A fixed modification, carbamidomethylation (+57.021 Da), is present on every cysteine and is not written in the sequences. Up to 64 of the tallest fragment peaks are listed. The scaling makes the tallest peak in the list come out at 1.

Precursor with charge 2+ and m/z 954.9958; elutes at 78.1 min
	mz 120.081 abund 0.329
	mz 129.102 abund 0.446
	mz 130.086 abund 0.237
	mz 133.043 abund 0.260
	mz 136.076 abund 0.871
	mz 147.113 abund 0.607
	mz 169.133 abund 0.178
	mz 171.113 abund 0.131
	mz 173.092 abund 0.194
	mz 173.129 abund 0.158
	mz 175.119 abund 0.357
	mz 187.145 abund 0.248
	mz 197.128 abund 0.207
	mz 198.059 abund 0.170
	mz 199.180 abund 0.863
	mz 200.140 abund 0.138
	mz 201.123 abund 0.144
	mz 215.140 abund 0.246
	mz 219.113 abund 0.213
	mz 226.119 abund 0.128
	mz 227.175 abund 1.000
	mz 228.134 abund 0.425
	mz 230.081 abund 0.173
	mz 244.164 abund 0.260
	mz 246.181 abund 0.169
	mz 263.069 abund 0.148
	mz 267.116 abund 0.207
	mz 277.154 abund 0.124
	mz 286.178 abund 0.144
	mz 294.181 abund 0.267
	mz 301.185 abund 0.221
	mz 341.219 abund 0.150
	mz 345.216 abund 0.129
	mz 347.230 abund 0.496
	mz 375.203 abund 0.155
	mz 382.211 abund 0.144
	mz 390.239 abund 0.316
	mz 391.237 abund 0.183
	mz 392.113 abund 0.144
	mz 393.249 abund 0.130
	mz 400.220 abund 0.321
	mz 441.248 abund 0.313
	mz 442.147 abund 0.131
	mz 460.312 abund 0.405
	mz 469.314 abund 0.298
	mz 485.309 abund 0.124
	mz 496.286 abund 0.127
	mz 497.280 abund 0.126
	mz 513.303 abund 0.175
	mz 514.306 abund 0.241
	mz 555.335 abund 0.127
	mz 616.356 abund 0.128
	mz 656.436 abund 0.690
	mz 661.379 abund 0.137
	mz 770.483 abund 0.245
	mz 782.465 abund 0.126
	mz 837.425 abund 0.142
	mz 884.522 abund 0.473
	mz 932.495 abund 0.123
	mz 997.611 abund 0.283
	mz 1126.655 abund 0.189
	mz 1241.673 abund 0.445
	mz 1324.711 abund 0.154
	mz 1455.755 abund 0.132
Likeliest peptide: ILYMM(ox)DEINNPVLTVK (more likely than not) / ILYM(ox)MDEINNPVLTVK (less likely)
Observed mass: 1907.977 Da
Assignments (best match): y1-18 = 129.102, y1-17 = 130.086, imm(Y) = 136.076, y1 = 147.113, int(PV-28) = 169.133, int(TV-28) = 173.129, int(LT-28) = 187.145, int(PV) = 197.128, a2 = 199.180, int(IN-28) = 200.140, int(TV) = 201.123, int(LT) = 215.140, b2 = 227.175, int(IN) = 228.134, y2 = 246.181, int(M(ox)D) = 263.069, int(LY) = 277.154, y3 = 347.230, b3 = 390.239, int(M(ox)DE) = 392.113, int(YMM(ox)) = 442.147, y4 = 460.312, y6 = 656.436, y7 = 770.483, y8 = 884.522, y9 = 997.611, y10 = 1126.655, y11 = 1241.673, y12-64 = 1324.711, y13-64 = 1455.755

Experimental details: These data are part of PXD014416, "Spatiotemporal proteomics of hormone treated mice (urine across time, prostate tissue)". Source species: Mus musculus. Sample details: material: prostate; treatment: untreated; time: 8 weeks. The sample was digested using trypsin. Note that the data were acquired on Q Exactive with HCD fragmentation.